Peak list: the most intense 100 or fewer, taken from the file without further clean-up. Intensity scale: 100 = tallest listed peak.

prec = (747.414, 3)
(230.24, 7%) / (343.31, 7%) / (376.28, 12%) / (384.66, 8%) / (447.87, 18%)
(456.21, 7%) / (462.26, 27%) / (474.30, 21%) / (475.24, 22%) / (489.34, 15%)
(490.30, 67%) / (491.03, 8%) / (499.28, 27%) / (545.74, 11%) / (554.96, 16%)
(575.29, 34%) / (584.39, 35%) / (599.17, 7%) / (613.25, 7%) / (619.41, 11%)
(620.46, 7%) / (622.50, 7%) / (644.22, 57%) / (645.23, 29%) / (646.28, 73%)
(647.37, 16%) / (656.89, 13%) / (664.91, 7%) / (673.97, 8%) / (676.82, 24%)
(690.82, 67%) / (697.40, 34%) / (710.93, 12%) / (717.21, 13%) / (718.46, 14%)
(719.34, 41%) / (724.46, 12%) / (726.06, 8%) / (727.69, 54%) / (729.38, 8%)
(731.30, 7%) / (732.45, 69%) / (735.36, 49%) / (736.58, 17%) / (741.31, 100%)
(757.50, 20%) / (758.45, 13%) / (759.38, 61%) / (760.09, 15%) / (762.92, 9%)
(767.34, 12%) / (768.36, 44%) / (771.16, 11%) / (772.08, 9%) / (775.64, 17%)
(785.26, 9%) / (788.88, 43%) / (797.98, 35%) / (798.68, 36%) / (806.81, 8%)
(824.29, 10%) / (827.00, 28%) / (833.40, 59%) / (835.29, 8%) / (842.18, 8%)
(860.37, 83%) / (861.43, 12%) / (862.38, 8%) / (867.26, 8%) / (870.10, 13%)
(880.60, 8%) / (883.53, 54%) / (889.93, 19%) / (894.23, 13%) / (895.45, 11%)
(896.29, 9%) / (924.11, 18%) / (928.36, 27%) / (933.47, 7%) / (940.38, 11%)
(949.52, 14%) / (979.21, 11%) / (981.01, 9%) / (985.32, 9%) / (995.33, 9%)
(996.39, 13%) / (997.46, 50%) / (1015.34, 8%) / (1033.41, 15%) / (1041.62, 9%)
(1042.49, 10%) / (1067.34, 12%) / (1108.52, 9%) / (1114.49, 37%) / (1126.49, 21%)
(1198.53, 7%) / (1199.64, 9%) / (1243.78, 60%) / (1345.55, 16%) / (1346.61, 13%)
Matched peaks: 462.26 is y4; 575.29 is y5; 646.28 is y6; 759.38 is y7; 860.37 is y8; 997.46 is y9; 499.28 is y9++; 1126.49 is y10; 656.89 is y12++; 949.52 is y17++; 343.31 is b1; 456.21 is b2; 584.39 is b3; 697.40 is b4; 768.36 is b5; 384.66 is b5++; 928.36 is b6; 1114.49 is b8; 622.50 is b9++; 690.82 is b10++; 797.98 is b12++; 833.40 is b13++; 889.93 is b14++; 933.47 is b15++; 1033.41 is b17++; 1108.52 is y10-H2O; 613.25 is b9-H2O++; 732.45 is b11-H2O++; 788.88 is b12-H2O++; 981.01 is b16-H2O++; 647.37 is y6 isotope; 861.43 is y8 isotope
Ranked matches:
* (tmt)-ILQLAC(cam)GEEHTLALSLSR 99%
Monoisotopic mass: 2239.2197 Da | Bonds covered: 15 of 17 | Source protein: Alsin (Als2, Q920R0) | Location: 152-169 | Taxon: Mus musculus | Neutral mass: 2239.220 Da

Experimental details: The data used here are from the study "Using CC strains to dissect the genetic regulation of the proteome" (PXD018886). Biological source: Mus musculus. Protein digestion was performed with trypsin. The peptide ions were fragmented by CID; the mass spectrometer was Orbitrap Fusion Lumos. Fragment m/z values are accurate only to about 0.5.